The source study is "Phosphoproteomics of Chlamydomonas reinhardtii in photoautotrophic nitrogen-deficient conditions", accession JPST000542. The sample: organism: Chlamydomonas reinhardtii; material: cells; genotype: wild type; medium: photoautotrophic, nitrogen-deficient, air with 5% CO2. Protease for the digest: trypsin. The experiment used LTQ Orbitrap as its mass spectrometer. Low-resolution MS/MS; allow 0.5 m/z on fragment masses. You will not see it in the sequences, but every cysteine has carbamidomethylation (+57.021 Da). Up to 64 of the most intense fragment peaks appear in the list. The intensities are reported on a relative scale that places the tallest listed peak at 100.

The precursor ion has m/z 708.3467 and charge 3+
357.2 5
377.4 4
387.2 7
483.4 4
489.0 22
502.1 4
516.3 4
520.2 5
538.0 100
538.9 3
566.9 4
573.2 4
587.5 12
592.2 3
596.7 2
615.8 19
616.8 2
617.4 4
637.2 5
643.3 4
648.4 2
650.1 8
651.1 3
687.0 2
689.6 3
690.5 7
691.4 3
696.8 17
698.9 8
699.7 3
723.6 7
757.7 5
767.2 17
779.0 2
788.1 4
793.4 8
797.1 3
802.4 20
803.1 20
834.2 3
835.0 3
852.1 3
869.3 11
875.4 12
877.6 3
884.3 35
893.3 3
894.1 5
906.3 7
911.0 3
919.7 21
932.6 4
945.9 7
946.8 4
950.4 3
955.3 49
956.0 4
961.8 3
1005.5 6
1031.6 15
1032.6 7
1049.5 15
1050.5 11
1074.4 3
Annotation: 538.0 y9 2+ | 955.3 y18 2+ | 884.3 y16 2+ | 489.0 y9-H3PO4 2+ | 919.7 y17 2+ | 802.4 y15 2+ | 615.8 y11 2+ | 767.2 y14 2+ | 1049.5 b11 | 1031.6 b11-H2O | 587.5 y10 2+ | 875.4 b9-H2O or y16-NH3 2+ | 869.3 b17 2+ | 1050.5 b11 iso1 | 793.4 y15-H2O 2+ | 387.2 y3 | 1032.6 b11-H2O iso1 | 1005.5 y19 2+ | 357.2 b4 | 520.2 b5 | 617.4 y12-H3PO4 2+ | 566.9 y11-H3PO4 2+ | 1074.4 y9 | 950.4 b10 | 835.0 y16-H3PO4 2+
Candidates, best first:
1. LTAAYASNTGVPGS(+79.97)PLRPDR [99%]
Elemental formula: C88H144N27O32P; Error: -1.2 ppm; Intensity explained: 68%; Cleavages seen: 10 of 19; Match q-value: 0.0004; Neutral mass: 2122.018 Da; Order not fixed by the main ion series: S7-T9, P12-R17, P18-R20